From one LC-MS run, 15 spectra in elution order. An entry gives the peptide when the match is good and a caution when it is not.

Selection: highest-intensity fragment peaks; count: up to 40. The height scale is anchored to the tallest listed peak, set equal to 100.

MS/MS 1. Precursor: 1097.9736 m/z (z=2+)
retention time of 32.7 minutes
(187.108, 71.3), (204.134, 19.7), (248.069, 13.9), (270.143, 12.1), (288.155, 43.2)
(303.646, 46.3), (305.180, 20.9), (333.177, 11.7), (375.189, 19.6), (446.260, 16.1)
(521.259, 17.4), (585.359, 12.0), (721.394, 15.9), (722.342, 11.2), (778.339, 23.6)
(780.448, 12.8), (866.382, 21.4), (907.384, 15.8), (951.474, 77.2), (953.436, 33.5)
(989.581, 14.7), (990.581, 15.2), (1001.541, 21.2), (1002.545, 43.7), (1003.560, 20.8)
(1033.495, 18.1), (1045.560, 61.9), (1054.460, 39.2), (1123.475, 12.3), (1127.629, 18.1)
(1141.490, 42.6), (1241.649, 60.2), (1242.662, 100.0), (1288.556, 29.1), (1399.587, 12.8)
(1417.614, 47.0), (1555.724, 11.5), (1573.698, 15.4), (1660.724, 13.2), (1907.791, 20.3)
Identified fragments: y2 at 204.134; y3 at 305.180; y5 at 521.259; y7 at 722.342; y9 at 866.382; y13 at 1288.556; y14 at 1417.614; y16 at 1573.698; y17 at 1660.724; y19 at 1907.791; b2 at 288.155; b3 at 375.189; b7 at 778.339; b8 at 907.384; b9 at 1054.460; b10 at 1141.490; y2-NH3 at 187.108; y14-H2O at 1399.587; b2-H2O at 270.143; b10-H2O at 1123.475; int. SC[Carbamidomethyl] at 248.069
Candidate sequences:
  TK[Carboxymethyl]SC[Carbamidomethyl]SGVEFSTSGSSNTDTGK	0.75
Precursor neutral mass: 2193.933 Da

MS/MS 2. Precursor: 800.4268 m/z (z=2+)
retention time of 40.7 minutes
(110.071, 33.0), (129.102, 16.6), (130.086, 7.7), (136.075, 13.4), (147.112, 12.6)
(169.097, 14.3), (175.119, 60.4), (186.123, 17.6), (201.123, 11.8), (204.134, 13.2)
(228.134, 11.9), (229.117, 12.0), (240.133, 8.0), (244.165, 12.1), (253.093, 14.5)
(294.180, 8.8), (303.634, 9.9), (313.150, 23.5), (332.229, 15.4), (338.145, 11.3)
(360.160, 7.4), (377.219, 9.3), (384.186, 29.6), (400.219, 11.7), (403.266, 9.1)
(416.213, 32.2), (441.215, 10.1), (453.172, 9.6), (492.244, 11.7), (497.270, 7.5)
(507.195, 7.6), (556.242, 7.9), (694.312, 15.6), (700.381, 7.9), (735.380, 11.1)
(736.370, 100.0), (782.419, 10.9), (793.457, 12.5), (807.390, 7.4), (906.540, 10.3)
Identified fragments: y1 at 147.112; y2 at 332.229; y3 at 403.266; y6 at 793.457; y7 at 906.540; y11++ at 700.381; b3 at 338.145; b4 at 453.172; b6 at 694.312; y1-H2O at 129.102; y1-NH3 at 130.086; imm H at 110.071; imm Y at 136.075
Candidate sequences:
  AEHDQLLLNYAK[Carbamidomethyl]K	0.75
Precursor neutral mass: 1598.839 Da

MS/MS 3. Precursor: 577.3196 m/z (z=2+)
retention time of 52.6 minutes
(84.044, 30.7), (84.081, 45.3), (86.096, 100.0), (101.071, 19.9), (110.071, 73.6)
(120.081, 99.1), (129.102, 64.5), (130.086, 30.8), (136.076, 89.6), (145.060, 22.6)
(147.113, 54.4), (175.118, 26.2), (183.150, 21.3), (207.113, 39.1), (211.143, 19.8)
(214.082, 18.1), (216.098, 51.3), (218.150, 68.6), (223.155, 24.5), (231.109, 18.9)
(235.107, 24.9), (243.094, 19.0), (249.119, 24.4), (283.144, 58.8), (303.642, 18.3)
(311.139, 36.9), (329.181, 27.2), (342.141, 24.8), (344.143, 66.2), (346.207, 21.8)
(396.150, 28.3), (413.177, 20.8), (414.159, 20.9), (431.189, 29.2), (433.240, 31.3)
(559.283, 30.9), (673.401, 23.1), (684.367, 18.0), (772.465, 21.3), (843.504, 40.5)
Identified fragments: y1 at 175.118; y5 at 673.401; y6 at 772.465; y7 at 843.504; b2 at 311.139; a2 at 283.144; imm Q-NH3 at 84.044; imm L/I at 86.096; imm Q at 101.071; imm F at 120.081; imm Y at 136.076
Candidate sequences:
  FYAVQK[Carboxymethyl]LAR	0.60
Precursor neutral mass: 1152.625 Da

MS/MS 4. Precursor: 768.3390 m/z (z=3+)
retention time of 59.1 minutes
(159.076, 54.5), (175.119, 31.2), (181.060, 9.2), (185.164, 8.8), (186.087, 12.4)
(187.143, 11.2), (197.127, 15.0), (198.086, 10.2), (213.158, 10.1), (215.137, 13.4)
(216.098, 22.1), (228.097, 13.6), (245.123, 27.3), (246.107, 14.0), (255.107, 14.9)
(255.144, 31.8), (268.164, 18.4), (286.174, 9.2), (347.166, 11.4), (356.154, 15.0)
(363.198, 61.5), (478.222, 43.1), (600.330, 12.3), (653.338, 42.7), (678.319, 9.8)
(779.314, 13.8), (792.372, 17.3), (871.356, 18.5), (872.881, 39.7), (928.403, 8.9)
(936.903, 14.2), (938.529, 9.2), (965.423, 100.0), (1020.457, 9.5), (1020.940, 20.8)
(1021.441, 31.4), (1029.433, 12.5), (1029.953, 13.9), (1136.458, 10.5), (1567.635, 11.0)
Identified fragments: y1 at 175.119; y3 at 363.198; y4 at 478.222; y7 at 871.356; y14++ at 872.881; y15++ at 936.903; y16++ at 965.423; b2 at 159.076; b3 at 246.107; b18++ at 1021.441; y2-NH3 at 245.123; y15-NH3++ at 928.403; y17-H2O++ at 1020.457; y17-NH3++ at 1020.940; b3-H2O at 228.097; b4-H2O at 356.154; int. QG at 186.087; int. SQ-H2O at 198.086; int. SQ at 216.098
Candidate sequences:
  TGSQGQC[Carbamidomethyl]TQ[Deamidated]VRVEFMDDTSR	0.50
  TGSQGQ[Deamidated]C[Carbamidomethyl]TQVRVEFMDDTSR	0.15
The site of the modification is ambiguous.
Precursor neutral mass: 2301.995 Da

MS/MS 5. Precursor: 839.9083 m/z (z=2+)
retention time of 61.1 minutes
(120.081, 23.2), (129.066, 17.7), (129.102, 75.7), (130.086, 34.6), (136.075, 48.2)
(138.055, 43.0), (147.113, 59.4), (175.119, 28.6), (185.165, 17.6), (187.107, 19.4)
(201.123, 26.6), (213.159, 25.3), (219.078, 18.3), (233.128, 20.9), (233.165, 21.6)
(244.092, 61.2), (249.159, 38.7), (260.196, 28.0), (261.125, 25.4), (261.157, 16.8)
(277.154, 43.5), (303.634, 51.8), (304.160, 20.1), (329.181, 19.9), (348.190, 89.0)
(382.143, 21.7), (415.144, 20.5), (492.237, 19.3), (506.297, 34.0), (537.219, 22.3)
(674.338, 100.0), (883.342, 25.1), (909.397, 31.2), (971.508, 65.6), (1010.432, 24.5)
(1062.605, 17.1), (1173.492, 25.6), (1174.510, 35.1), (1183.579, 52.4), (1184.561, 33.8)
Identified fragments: y1 at 147.113; y2 at 260.196; y6 at 674.338; y9 at 971.508; y11 at 1183.579; b2 at 277.154; b3 at 348.190; y1-H2O at 129.102; y1-NH3 at 130.086; a2 at 249.159; int. YAM[Oxidation] at 382.143; int. PDSD at 415.144; imm Y at 136.075
Candidate sequences:
  IYAM[Oxidation]PDPTVPDSDIK at M+1	0.99
Chemical formula: C74H116N16O26S
Bonds covered: 7 of 14
Precursor neutral mass: 1677.802 Da (M+1 peak)

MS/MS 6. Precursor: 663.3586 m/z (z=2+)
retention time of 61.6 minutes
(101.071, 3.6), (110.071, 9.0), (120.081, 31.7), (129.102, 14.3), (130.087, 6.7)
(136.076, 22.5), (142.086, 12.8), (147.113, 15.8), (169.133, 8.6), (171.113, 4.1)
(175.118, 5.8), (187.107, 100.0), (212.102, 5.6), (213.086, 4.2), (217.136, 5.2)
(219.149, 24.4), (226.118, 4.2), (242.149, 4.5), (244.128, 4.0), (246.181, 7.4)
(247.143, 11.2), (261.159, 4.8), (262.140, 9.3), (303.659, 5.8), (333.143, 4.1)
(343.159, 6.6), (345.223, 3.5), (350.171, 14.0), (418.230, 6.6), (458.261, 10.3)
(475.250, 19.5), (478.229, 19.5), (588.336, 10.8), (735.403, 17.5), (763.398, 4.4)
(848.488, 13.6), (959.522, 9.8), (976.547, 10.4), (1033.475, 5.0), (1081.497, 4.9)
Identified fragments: y1 at 147.113; y2 at 262.140; y4 at 418.230; y5 at 475.250; y6 at 588.336; y7 at 735.403; y8 at 848.488; y9 at 976.547; b2 at 350.171; b3 at 478.229; y1-H2O at 129.102; y1-NH3 at 130.087; y2-H2O at 244.128; y9-NH3 at 959.522; b2-NH3 at 333.143; int. LG at 171.113; int. QI at 242.149; int. IF at 261.159; imm Q at 101.071; imm F at 120.081; imm Y at 136.076
Candidate sequences:
  YK[Carboxymethyl]QIFLGGVDK	0.75
Precursor neutral mass: 1324.703 Da

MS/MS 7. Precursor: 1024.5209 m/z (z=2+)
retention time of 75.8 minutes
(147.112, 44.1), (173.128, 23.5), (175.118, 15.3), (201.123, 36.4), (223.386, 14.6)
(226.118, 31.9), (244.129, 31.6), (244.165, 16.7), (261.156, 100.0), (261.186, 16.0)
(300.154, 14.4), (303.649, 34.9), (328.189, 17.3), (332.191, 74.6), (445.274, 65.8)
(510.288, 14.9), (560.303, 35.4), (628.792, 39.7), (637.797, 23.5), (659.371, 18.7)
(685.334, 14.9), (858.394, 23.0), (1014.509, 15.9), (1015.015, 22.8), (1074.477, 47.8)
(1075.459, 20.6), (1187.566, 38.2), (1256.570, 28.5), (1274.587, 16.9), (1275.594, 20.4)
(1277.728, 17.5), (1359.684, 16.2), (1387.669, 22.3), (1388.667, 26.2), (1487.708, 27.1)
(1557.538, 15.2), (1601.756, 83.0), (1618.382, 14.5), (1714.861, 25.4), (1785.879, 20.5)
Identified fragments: y1 at 147.112; y2 at 261.156; y3 at 332.191; y4 at 445.274; y5 at 560.303; y6 at 659.371; b8 at 858.394; b10 at 1074.477; b11 at 1187.566; b12 at 1274.587; b12++ at 637.797; b13 at 1387.669; b15 at 1601.756; b16 at 1714.861; b17 at 1785.879; y2-NH3 at 244.129; b12-H2O at 1256.570; b12-H2O++ at 628.792; b13-H2O++ at 685.334; precursor-H2O++ at 1014.509; precursor-NH3++ at 1015.015; int. IS-CO at 173.128; int. IS at 201.123; int. DIA at 300.154; int. IVD at 328.189; b12 isotope at 1275.594; b13 isotope at 1388.667
Candidate sequences:
  TGEADREVSEISIVDIANK at M+2	0.99
Chemical formula: C85H144N24O34
Bonds covered: 10 of 18
Precursor neutral mass: 2047.027 Da (M+2 peak)

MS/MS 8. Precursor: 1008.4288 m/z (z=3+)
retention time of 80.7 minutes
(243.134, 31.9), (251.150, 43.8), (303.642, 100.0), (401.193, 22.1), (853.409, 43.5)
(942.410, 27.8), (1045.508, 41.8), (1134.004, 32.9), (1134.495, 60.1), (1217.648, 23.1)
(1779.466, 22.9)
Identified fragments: y5++ at 303.642; b2 at 243.134
Candidate sequences:
  IEYSAN[Deamidated]ISSSYYGFYGFSYTDESNEK at M+1	0.20
  IEYSANISSSYYGFYGFSYTDESN[Deamidated]EK at M+1	0.15
Precursor neutral mass: 3022.265 Da (M+1 peak)

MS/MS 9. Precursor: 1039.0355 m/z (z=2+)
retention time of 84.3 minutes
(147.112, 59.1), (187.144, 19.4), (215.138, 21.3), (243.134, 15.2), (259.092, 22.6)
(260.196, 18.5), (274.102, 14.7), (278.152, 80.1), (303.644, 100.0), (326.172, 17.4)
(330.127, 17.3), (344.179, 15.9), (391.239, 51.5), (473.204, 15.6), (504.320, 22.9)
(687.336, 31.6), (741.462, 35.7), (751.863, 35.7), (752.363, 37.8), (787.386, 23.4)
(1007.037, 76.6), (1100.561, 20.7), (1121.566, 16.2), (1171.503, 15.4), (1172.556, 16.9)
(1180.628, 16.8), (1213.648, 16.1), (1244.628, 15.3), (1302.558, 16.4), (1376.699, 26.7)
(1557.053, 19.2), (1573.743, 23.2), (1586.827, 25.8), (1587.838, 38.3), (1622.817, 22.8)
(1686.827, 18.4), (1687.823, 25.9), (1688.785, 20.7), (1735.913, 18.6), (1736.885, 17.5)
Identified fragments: y1 at 147.112; y2 at 260.196; y6 at 741.462; y9 at 1100.561; y10 at 1213.648; y11 at 1376.699; y13 at 1586.827; b2 at 243.134; b3 at 344.179; b3-H2O at 326.172; b4-H2O at 473.204; a2 at 215.138
Candidate sequences:
  LETM[Oxidation]PLYLEDDIRPDIK	0.90
Chemical formula: C92H149N21O31S
Bonds covered: 9 of 16
Precursor neutral mass: 2076.056 Da
Likely also present: TLQM[Oxidation]LRENLEEEAIIMK/2 at m/z 1039.04, with y2 at 278.152; y3 at 391.239; y4 at 504.320; b10 at 1244.628; b13 at 1573.743; y13 at 1587.838; b14 at 1686.827

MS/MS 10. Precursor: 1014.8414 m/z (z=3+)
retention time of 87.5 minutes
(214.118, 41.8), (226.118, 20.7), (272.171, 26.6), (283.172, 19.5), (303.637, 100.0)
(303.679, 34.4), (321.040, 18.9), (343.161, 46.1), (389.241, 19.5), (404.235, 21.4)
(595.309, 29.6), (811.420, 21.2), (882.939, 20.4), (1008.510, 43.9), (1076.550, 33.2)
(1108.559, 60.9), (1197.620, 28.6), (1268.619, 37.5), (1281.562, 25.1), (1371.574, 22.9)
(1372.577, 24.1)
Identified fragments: y3 at 389.241; y18++ at 1108.559; b2 at 214.118; b3 at 343.161; precursor-H2O+++ at 1008.510
Candidate sequences:
  VNELQNQPLELDTM[Oxidation]LRNEQLEEIEK at M+1	0.55
Precursor neutral mass: 3041.502 Da (M+1 peak)

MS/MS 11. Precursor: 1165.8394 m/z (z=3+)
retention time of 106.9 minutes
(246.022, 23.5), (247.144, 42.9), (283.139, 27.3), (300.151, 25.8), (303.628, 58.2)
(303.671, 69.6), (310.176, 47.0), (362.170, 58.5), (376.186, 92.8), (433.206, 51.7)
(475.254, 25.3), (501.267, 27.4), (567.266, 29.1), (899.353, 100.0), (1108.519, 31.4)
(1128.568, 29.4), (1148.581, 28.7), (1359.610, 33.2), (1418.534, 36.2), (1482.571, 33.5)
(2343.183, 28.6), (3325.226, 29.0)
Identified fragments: y2 at 310.176; y7 at 899.353; b3 at 376.186; b4 at 475.254; int. DFV at 362.170; int. DFVA at 433.206
Candidate sequences:
  LDFVAPATGAHNYTLYFMSDAYM[Oxidation]GC[Carbamidomethyl]DQEYK at M+1	0.50
  LDFVAPATGAHNYTLYFM[Oxidation]SDAYMGC[Carbamidomethyl]DQEYK at M+1	0.10
The site of the modification is ambiguous.
Precursor neutral mass: 3494.496 Da (M+1 peak)

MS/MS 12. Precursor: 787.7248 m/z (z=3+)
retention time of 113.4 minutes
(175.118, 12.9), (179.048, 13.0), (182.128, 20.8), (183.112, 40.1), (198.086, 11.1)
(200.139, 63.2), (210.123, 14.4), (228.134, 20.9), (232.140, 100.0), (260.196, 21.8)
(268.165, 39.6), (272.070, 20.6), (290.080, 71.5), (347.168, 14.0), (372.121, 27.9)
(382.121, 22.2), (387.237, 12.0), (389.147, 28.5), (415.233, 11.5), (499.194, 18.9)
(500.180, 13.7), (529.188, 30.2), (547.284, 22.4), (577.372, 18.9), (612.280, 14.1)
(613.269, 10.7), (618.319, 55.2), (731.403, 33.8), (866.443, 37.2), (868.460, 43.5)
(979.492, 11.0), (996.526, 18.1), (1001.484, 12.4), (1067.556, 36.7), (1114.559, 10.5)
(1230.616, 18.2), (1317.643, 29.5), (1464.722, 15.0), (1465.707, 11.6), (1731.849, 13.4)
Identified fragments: y1 at 175.118; y2 at 232.140; y3 at 347.168; y5 at 547.284; y6 at 618.319; y7 at 731.403; y8 at 868.460; y9 at 996.526; y10 at 1067.556; y11 at 1230.616; y12 at 1317.643; y13 at 1464.722; y16++ at 866.443; b2 at 228.134; y9-NH3 at 979.492; b2-H2O at 210.123; b4-H2O at 499.194; b4-NH3 at 500.180; b5-H2O at 612.280; b5-NH3 at 613.269; a2 at 200.139; int. LPG at 268.165; int. C[Carbamidomethyl]Q[Deamidated] at 290.080; int. VC[Carbamidomethyl]Q[Deamidated] at 389.147; int. PGLF at 415.233
Candidate sequences:
  QVC[Carbamidomethyl]Q[Deamidated]LPGLFSYAQHIASIDGR	0.90
  Q[Deamidated]VC[Carbamidomethyl]QLPGLFSYAQHIASIDGR	0.05
The site of the modification is ambiguous.
Chemical formula: C104H161N29O32S
Bonds covered: 14 of 20
Precursor neutral mass: 2360.153 Da

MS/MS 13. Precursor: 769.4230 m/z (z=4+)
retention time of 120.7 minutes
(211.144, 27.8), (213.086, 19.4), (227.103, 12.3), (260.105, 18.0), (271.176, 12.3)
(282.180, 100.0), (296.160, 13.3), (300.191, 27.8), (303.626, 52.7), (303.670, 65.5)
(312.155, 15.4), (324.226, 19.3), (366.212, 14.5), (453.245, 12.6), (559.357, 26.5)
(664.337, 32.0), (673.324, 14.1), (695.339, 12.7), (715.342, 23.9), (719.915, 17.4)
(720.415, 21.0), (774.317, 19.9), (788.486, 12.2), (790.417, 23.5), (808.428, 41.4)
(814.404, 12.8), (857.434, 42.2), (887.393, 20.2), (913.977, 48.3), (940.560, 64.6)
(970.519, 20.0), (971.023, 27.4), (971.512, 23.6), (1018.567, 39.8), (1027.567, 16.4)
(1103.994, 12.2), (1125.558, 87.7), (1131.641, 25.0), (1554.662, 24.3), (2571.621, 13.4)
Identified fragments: y17++ at 971.023; y18++ at 1027.567; b8++ at 453.245; b9 at 1018.567; b10 at 1131.641
Candidate sequences:
  QDYLKGLSIIGVQQIDRVVEVVEETIK at M+3	0.10
  QDYLKGLSIIGVQ[Deamidated]QIDRVVEVVEETIK at M+2	0.10
  QDYLKGLSIIGVQQ[Deamidated]IDRVVEVVEETIK at M+2	0.10
A deamidated peptide is hard to tell from a heavier isotope of the unmodified one.
Precursor neutral mass: 3073.663 Da (M+3 peak)

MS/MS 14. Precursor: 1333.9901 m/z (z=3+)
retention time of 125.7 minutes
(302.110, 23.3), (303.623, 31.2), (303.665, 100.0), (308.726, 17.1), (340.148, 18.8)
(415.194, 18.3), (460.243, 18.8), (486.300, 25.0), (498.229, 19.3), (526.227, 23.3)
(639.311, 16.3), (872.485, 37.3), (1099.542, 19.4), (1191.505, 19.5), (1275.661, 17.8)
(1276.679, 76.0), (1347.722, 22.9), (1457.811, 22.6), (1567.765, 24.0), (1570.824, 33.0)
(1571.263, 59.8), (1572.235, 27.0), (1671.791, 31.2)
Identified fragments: y4 at 486.300; y8 at 872.485; y12 at 1276.679; y13 at 1347.722; y25++ at 1275.661; b31++ at 1671.791; b3-H2O at 340.148; b4-H2O at 526.227; b5-H2O at 639.311; int. LDW at 415.194
Candidate sequences:
  ELDWLSNPSFC[Carbamidomethyl]VGSITSLSQQTEAAPAHVSEGLPLTR at M+2	0.40
  ELDWLSN[Deamidated]PSFC[Carbamidomethyl]VGSITSLSQQTEAAPAHVSEGLPLTR at M+1	0.10
A deamidated peptide is hard to tell from a heavier isotope of the unmodified one.
Precursor neutral mass: 3998.948 Da (M+2 peak)

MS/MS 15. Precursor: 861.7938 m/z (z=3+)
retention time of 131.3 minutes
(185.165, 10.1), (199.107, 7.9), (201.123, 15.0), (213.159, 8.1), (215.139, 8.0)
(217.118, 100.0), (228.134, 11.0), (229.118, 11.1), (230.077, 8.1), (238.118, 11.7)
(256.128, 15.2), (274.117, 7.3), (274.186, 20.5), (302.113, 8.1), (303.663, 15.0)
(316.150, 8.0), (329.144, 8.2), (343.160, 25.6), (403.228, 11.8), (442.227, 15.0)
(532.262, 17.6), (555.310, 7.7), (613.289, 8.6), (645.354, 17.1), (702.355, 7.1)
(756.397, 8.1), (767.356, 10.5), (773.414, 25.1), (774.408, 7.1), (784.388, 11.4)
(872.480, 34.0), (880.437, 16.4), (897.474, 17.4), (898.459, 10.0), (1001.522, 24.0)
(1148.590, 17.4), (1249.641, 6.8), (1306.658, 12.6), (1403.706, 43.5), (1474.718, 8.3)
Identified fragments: y2 at 274.186; y3 at 403.228; y5 at 645.354; y6 at 773.414; y7 at 872.480; y8 at 1001.522; y9 at 1148.590; y10 at 1249.641; y11 at 1306.658; y12 at 1403.706; y12++ at 702.355; b2 at 229.118; b3 at 343.160; b4 at 442.227; b5 at 555.310; b7 at 784.388; b8 at 897.474; b7-NH3 at 767.356; b8-NH3 at 880.437; a2 at 201.123; int. VI-CO at 185.165; int. VI at 213.159; int. NL at 228.134; int. N[Deamidated]N at 230.077; int. PGT-H2O at 238.118; int. PGT at 256.128; int. N[Deamidated]NV at 329.144
Candidate sequences:
  IN[Deamidated]NVIDNLIVAPGTFEVQIEEVR	0.50
  INN[Deamidated]VIDNLIVAPGTFEVQIEEVR	0.45
The site of the modification is ambiguous.
Precursor neutral mass: 2582.360 Da

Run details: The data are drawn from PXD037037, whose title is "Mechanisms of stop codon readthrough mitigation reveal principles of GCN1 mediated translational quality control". The study's record names Caenorhabditis elegans and Homo sapiens. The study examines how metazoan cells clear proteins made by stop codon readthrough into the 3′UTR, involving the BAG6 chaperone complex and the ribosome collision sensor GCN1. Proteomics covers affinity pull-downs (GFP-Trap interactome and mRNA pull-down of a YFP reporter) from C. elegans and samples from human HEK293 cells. Digested with trypsin. The instrument was Q Exactive HF, and the fragmentation method was HCD.